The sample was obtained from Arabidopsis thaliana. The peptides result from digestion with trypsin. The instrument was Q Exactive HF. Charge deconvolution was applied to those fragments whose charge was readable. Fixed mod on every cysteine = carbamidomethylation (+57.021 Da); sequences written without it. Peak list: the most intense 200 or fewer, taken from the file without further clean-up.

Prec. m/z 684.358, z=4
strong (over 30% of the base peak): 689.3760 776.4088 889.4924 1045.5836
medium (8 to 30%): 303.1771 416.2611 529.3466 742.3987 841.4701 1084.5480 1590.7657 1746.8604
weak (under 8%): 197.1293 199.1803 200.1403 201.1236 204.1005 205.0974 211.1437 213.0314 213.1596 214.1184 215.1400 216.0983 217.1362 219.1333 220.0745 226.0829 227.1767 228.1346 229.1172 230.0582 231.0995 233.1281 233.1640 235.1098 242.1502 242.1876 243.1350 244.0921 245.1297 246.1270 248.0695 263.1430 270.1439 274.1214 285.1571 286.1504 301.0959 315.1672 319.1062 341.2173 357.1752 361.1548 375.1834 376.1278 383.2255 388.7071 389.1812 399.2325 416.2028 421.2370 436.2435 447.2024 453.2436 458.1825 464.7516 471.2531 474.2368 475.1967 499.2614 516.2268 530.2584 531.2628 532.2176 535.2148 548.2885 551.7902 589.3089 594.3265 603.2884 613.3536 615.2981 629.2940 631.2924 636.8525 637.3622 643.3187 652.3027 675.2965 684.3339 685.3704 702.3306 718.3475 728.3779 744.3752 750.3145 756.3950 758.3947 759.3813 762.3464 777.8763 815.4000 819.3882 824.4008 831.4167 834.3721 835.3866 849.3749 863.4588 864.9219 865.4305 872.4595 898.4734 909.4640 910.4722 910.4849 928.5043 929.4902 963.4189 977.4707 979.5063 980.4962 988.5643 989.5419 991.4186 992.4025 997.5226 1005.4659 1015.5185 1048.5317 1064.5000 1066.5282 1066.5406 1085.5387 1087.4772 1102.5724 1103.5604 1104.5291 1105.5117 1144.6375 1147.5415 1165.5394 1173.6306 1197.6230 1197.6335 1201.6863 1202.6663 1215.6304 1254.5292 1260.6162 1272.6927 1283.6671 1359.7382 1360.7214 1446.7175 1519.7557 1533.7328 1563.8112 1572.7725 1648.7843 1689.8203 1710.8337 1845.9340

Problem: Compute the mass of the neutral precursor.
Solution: Using (m/z − 1.00728) × 4, the mass is 2733.403 Da.

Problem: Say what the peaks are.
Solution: 776.4088 = y6, 889.4924 = y7, 689.3760 = y5, 1045.5836 = y9, 416.2611 = y3, 529.3466 = y4, 841.4701 = b7, 1746.8604 = b17, 303.1771 = y2, 1590.7657 = b15, 1084.5480 = b10-18, 742.3987 = b6, 1272.6927 = y12, 248.0695 = internal CS, 388.7071 = y6(2+), 1845.9340 = b18, 199.1803 = a2, 1201.6863 = y11, 1572.7725 = b15-18, 988.5643 = y8, 201.1236 = internal SL, 361.1548 = internal SLC, 1102.5724 = b10, 636.8525 = y12(2+), 928.5043 = b8, 1215.6304 = b11, 1689.8203 = b16, 758.3947 = y6-18, 227.1767 = b2, 516.2268 = internal KEEE, 872.4595 = y7-17, 759.3813 = y6-17, 865.4305 = b17-18(2+) M+1, 376.1278 = internal CSAG, 464.7516 = b8(2+), 274.1214 = internal LC, 864.9219 = b17-18(2+), 286.1504 = y2-17, 319.1062 = internal CSA, 301.0959 = internal CSA-18, 228.1346 = internal AGV, 1015.5185 = b9, 421.2370 = b7(2+), 1519.7557 = y14, 613.3536 = b5, 246.1270 = internal LC-28, 910.4722 = b8-18, 997.5226 = b9-18, 216.0983 = internal SAG, 1533.7328 = b14, 1144.6375 = y10, 399.2325 = y3-17, 1197.6335 = b11-18, 285.1571 = internal AGVG, 214.1184 = internal GVG, 213.1596 = internal VI, 315.1672 = internal SAGV, 1103.5604 = b21(2+), 1359.7382 = y13, 474.2368 = internal ISCI, 551.7902 = b10(2+), 436.2435 = y7-18(2+), 242.1502 = internal IQ, 220.0745 = internal CS-28, 499.2614 = b9-18(2+), 242.1876 = internal LK, 230.0582 = internal CS-18, 229.1172 = internal EV

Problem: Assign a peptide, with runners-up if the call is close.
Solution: ILKEEEVSSSLCSAGVGVISCIIQR 99%

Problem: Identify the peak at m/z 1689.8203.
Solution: m/z 1689.8203 is identified as b16, representing the first 16 residues (ILKEEEVSSSLCSAGV), charge 1+.

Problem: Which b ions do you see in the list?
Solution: b2, b5, b6, b7, b8, b9, b10, b11, b14, b15, b16, b17, b18 and b21.

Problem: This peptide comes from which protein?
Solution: Acetyl-CoA carboxylase 1 (ACC1, Q38970), residues 1208 to 1232 (shared; other genes: 3).

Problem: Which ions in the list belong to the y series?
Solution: y2, y3, y4, y5, y6, y7, y8, y9, y10, y11, y12, y13 and y14.